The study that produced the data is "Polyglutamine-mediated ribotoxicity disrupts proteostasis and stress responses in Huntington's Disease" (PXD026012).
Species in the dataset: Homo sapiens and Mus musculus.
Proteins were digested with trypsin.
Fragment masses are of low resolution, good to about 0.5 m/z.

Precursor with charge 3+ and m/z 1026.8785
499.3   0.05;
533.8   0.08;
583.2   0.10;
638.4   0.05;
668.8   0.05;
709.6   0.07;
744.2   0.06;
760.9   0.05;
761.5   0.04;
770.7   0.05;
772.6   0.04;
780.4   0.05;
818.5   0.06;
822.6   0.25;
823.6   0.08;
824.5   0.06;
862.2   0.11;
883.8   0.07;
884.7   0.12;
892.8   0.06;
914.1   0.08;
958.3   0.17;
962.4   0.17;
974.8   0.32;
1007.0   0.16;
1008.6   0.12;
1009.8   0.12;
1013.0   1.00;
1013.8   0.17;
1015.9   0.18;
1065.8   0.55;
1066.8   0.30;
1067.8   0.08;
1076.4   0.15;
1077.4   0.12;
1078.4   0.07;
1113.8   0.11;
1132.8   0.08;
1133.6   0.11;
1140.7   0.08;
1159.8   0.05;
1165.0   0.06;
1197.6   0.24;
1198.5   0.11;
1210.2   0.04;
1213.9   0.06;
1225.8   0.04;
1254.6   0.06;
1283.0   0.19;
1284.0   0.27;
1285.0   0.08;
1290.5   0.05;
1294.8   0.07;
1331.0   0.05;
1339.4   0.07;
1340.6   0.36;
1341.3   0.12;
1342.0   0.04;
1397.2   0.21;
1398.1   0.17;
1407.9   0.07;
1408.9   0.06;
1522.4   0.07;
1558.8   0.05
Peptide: (carb)-DKLDGNELDLSLSDLNEVPVKELAALPK, probability 0.60; alternatively DK(carb)LDGNELDLSLSDLNEVPVKELAALPK, probability 0.25; alternatively other, probability 0.15
The peaks do not settle the modification site.
Precursor neutral mass: 3077.614 Da
Annotated peaks for the first candidate:
499.3   0.05 (y5+);
533.8   0.08 (n/a);
583.2   0.10 (y11++);
638.4   0.05 (n/a);
668.8   0.05 (n/a);
709.6   0.07 (n/a);
744.2   0.06 (n/a);
760.9   0.05 (y14++);
761.5   0.04 (n/a);
770.7   0.05 (n/a);
772.6   0.04 (n/a);
780.4   0.05 (n/a);
818.5   0.06 (y15++);
822.6   0.25 (n/a);
823.6   0.08 (n/a);
824.5   0.06 (n/a);
862.2   0.11 (y16++);
883.8   0.07 (n/a);
884.7   0.12 (b24+++ or b16-H2O++);
892.8   0.06 (n/a);
914.1   0.08 (n/a);
958.3   0.17 (b17++);
962.4   0.17 (y18++);
974.8   0.32 (n/a);
1007.0   0.16 (n/a);
1008.6   0.12 (n/a);
1009.8   0.12 (y19-H2O++);
1013.0   1.00 (n/a);
1013.8   0.17 (n/a);
1015.9   0.18 (n/a);
1065.8   0.55 (y10+);
1066.8   0.30 (y10+ isotope);
1067.8   0.08 (n/a);
1076.4   0.15 (y20++);
1077.4   0.12 (n/a);
1078.4   0.07 (n/a);
1113.8   0.11 (n/a);
1132.8   0.08 (y21++);
1133.6   0.11 (n/a);
1140.7   0.08 (n/a);
1159.8   0.05 (n/a);
1165.0   0.06 (n/a);
1197.6   0.24 (y22++);
1198.5   0.11 (n/a);
1210.2   0.04 (n/a);
1213.9   0.06 (n/a);
1225.8   0.04 (n/a);
1254.6   0.06 (n/a);
1283.0   0.19 (y24++);
1284.0   0.27 (n/a);
1285.0   0.08 (n/a);
1290.5   0.05 (n/a);
1294.8   0.07 (n/a);
1331.0   0.05 (n/a);
1339.4   0.07 (n/a);
1340.6   0.36 (y25++);
1341.3   0.12 (n/a);
1342.0   0.04 (n/a);
1397.2   0.21 (y26++);
1398.1   0.17 (n/a);
1407.9   0.07 (y13+);
1408.9   0.06 (y13+ isotope);
1522.4   0.07 (n/a);
1558.8   0.05 (b14+)